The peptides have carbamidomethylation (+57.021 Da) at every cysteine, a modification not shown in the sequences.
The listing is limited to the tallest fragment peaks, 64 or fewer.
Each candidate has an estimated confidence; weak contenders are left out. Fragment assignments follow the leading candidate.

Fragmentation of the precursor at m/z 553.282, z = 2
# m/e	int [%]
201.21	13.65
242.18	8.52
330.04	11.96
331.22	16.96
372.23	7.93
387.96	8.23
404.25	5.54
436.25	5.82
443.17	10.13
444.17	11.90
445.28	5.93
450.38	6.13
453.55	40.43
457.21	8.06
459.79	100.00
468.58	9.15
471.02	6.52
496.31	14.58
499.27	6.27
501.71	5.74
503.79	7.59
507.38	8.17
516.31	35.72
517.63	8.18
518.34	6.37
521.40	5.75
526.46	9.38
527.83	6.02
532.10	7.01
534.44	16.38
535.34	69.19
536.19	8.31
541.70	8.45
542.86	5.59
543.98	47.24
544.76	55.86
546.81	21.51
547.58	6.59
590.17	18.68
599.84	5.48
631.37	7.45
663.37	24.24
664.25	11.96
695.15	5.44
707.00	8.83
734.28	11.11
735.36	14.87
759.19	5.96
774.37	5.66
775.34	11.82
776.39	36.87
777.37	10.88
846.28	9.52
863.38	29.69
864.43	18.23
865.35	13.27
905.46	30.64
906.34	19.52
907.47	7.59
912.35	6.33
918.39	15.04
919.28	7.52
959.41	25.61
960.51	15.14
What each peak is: 331.22 y3 +AIK; 516.31 y5 +GQ; 663.37 y6 +M[Oxidation]; 776.39 y7 +I; 905.46 y8 +E; 453.55 y8^2; 201.21 b2 +AE; 330.04 b3 +E; 443.17 b4 +I; 590.17 b5 +M[Oxidation]; 775.34 b7 +GQ; 846.28 b8 +A; 959.41 b9 +I; 242.18 y2-H2O; 499.27 y5-NH3; 543.98 precursor-H2O^2; 664.25 y6 M+1; 777.37 y7 M+1; 906.34 y8 M+1; 960.51 b9 M+1
Peptide call: AEEIM[Oxidation]GQAIK
Reliability: firm
Modifications: oxidation on M5; Molecular formula: C46H80N12O17S; Theoretical neutral mass: 1104.5485 Da; Bonds covered: 7 of 9; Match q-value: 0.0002; Residues the ladder does not order: A1-E2, G6-Q7

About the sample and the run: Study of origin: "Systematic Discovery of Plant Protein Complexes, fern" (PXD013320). The sample material stems from Ceratopteris richardii. Conditions of this sample: run type: fraction series; material: frond extract; extract: native extract, size exclusion chromatography. Protease for the digest: trypsin. Instrument used: Orbitrap Fusion. Fragments were measured at unit resolution, so match them within 0.5 m/z.